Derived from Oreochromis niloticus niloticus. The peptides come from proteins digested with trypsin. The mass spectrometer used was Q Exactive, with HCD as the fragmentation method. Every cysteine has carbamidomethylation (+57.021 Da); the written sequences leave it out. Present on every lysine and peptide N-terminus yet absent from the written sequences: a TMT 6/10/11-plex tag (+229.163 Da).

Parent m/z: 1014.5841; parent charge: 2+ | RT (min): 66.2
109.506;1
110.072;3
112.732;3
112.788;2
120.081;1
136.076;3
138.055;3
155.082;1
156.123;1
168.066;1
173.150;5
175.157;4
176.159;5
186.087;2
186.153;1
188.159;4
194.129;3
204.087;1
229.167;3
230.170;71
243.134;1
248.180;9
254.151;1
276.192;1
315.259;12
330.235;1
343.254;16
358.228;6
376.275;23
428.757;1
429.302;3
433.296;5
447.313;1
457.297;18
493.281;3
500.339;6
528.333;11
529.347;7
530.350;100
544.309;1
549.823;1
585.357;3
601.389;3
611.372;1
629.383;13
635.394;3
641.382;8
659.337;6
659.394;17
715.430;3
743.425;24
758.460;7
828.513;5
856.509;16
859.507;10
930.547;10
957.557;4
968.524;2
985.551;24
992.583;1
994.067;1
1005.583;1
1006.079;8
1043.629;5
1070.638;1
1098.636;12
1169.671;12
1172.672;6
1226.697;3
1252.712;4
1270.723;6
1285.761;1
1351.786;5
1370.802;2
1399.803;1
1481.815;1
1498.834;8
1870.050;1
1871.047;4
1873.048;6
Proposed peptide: LNATNIELATVEPGK
P(correct): 99%
Modifications: only the fixed ones
Formula: C84[13C]8H156N20[15N]2O28
Monoisotopic mass: 2027.1669 Da
Mass error: -6.5 ppm
Explained intensity: 82%
Backbone bonds with an ion: 14 of 14
Source protein: Proteasome subunit alpha type (PSMA5, I3KT68)
Species: Oreochromis niloticus
Observed mass: 2027.154 Da
Order not shown by the fragments: none
Ions assigned: 155.08 [PG internal], 186.09 [NA internal], 230.17 [whole tag], 243.13 [IE internal], 315.26 [a1+], 343.25 [b1+], 376.28 [y1+], 429.30 [a2+], 433.30 [y2+], 457.30 [b2+], 500.34 [a3+], 528.33 [b3+], 530.35 [y3+], 601.39 [a4+], 611.37 [b4-H2O+], 629.38 [b4+], 641.38 [y4-H2O+], 659.39 [y4+], 715.43 [a5+], 743.43 [b5+], 758.46 [y5+], 828.51 [a6+], 856.51 [b6+], 859.51 [y6+], 930.55 [y7+], 957.56 [a7+], 968.52 [b7-NH3+], 985.55 [b7+], 1005.58 [prec-H2O++], 1006.08 [prec-NH3++], 1043.63 [y8+], 1070.64 [a8+], 1098.64 [b8+], 1169.67 [b9+], 1172.67 [y9+], 1252.71 [b10-H2O+], 1270.72 [b10+], 1285.76 [y10+], 1351.79 [b11-H2O+], 1399.80 [y11+], 1481.82 [b12-NH3+], 1498.83 [b12+]